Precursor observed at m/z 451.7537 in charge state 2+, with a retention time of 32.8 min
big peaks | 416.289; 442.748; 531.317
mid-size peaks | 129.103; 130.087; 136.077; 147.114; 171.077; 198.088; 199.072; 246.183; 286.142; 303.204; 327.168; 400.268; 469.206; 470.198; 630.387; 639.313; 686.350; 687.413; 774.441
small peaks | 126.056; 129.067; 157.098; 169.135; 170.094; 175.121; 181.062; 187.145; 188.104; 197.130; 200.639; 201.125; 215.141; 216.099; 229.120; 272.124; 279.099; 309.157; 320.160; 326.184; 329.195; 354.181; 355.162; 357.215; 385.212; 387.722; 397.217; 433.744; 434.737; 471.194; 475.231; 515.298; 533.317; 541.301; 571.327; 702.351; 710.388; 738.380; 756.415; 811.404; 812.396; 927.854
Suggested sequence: QSGVDIGVK (99%)
PTMs: none
Share of listed intensity explained: 73%
Bonds covered: 8 of 8
Protein's organism: Homo sapiens
Neutral mass: 901.493 Da
Fragment matches: 442.75 (prec-H2O²⁺); 531.32 (y5); 416.29 (y4); 303.20 (y3); 129.10 (y1-H2O); 687.41 (y7); 147.11 (y1); 469.21 (b5-H2O); 639.31 (b7-H2O); 130.09 (y1-NH3); 774.44 (y8); 199.07 (b2-NH3); 630.39 (y6); 198.09 (b2-H2O); 286.14 (int DIG); 246.18 (y2); 738.38 (b8-H2O); 355.16 (b4-NH3); 272.12 (int GVD); 188.10 (a2); 157.10 (int GV); 216.10 (b2); 385.21 (int GVDI); 354.18 (b4-H2O); 201.13 (int DI-CO); 229.12 (int DI); 387.72 (y8²⁺)

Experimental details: Species: Homo sapiens. Fragmented by HCD.